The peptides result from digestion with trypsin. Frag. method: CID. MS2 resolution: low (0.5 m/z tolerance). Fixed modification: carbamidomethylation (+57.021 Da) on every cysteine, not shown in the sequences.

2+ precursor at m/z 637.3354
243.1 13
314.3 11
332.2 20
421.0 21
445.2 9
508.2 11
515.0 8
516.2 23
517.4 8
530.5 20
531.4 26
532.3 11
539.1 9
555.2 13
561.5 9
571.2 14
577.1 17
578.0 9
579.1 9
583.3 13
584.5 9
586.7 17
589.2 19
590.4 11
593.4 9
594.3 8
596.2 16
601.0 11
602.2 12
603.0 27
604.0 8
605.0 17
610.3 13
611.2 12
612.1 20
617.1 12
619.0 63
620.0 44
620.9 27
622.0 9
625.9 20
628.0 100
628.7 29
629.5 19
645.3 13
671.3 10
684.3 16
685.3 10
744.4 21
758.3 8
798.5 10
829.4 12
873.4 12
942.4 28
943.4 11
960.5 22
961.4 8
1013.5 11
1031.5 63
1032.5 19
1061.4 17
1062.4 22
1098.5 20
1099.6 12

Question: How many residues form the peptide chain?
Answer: Number of residues: 12.

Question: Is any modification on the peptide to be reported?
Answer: No, nothing to report.

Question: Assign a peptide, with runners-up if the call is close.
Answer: {"LEASEVEAIANK": "99%"}

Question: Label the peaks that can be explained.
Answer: 628.0 precursor-H2O++; 1031.5 y10; 942.4 b9; 516.2 y5 or y10++; 960.5 y9; 744.4 y7; 332.2 y3; 1032.5 y10 isotope; 243.1 b2; 645.3 y6; 829.4 b8; 873.4 y8; 943.4 b9 isotope; 1013.5 b10; 445.2 y4; 758.3 b7; 961.4 y9 isotope

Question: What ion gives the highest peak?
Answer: Ion precursor-H2O++ is the peak at m/z 628.0: the whole peptide after loss of water.

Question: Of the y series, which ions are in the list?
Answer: y3, y4, y6, y7, y8, y9 and y10.